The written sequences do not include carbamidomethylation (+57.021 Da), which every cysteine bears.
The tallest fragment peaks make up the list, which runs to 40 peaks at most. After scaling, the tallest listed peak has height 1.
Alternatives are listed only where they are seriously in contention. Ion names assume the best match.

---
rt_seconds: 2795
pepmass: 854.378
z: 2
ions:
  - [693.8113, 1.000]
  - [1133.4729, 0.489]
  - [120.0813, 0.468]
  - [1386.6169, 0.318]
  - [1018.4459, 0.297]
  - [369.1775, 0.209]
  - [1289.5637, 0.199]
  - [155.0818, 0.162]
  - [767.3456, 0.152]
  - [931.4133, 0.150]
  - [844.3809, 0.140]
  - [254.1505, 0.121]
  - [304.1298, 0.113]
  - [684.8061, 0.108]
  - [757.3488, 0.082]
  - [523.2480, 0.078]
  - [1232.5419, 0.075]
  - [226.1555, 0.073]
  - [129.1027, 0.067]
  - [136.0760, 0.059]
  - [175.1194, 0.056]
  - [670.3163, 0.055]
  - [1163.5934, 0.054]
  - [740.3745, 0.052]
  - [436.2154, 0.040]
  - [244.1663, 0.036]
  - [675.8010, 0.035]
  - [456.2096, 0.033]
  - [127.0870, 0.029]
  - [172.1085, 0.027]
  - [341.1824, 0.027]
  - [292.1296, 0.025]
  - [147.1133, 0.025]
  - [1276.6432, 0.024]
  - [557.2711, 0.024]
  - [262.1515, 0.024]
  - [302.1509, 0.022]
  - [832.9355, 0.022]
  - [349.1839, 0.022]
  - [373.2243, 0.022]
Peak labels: 693.8113 -> y14++ | 1133.4729 -> y11+ | 120.0813 -> imm(F) | 1386.6169 -> y14+ | 1018.4459 -> y10+ | 369.1775 -> PGVD internal | 1289.5637 -> y13+ | 155.0818 -> PG internal | 767.3456 -> y15++ | 931.4133 -> y9+ | 844.3809 -> y8+ | 254.1505 -> PGV internal | 304.1298 -> b3-H2O+ | 684.8061 -> y14-H2O++ | 757.3488 -> y7+ | 523.2480 -> y5+ | 1232.5419 -> y12+ | 175.1194 -> y1+ | 670.3163 -> y6+ | 436.2154 -> y4+ | 456.2096 -> PGVDS internal | 127.0870 -> PG-CO internal | 557.2711 -> b6-H2O+ | 262.1515 -> y2+ | 302.1509 -> FPG internal | 349.1839 -> y3+
Top candidate: SSFPGVDSSSSFSSSSR, 99%
Molecular formula: C70H106N20O30 | Matched intensity: 89% | Backbone bonds with an ion: 15 of 16 | Neutral mass: 1706.741 Da

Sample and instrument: Sample organism: Homo sapiens. Sample details: material: bladder tissue; method: LC-MS/MS, Q Exactive HF. The experiment used HCD for fragmentation.